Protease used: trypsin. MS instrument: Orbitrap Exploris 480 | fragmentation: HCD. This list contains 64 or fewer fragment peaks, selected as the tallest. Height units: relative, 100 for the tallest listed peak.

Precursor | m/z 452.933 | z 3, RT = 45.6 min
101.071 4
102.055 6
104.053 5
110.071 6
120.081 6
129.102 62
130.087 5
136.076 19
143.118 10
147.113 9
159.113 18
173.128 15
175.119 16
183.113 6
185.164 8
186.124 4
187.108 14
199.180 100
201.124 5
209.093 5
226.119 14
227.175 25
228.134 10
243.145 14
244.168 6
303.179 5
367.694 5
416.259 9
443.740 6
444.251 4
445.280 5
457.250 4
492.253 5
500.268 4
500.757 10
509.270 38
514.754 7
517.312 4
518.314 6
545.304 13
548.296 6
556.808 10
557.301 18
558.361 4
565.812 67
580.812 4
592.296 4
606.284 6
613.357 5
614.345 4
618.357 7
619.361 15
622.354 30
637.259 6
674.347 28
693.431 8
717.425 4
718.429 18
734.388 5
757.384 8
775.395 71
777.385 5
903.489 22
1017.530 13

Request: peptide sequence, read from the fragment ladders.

At charge 3+, a precursor m/z of 452.933 gives a neutral mass of 1355.777 Da.

y series, C-terminal residue first, counted from water plus a proton (19.018):
y1 175.119: +156.101 = R
y2 303.179: +128.060 = Q
y3 416.259: +113.080 = L/I
y4 545.304: +129.045 = E
y5 674.347: +129.043 = E
y6 775.395: +101.048 = T
y7 903.489: +128.094 = K
y8 1017.530: +114.041 = N
From the last y ion to the whole peptide (MH+): 339.25 = a gap of unknown composition

That gives [339.25]NKTEELQR; these steps do not settle the rest. Mass does not tell L from I, so L stands for either.

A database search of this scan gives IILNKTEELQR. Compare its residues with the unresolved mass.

IIL weighs 339.252, for the gap of 339.25.
Calculated mass 1355.777 Da; observed 1355.777 Da.

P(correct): 99%
Peak annotations: 175.12 -> y1, 303.18 -> y2, 416.26 -> y3, 545.30 -> y4, 674.35 -> y5, 775.40 -> y6, 903.49 -> y7, 1017.53 -> y8, 509.27 -> y8^2, 565.81 -> y9^2, 622.35 -> y10^2, 227.18 -> b2, 757.38 -> y6-18, 443.74 -> y7-17^2, 500.27 -> y8-18^2, 500.76 -> y8-17^2, 556.81 -> y9-18^2, 557.30 -> y9-17^2, 199.18 -> a2, 228.13 -> internal-LN, 243.15 -> internal-NK, 101.07 -> imm(Q), 102.06 -> imm(E)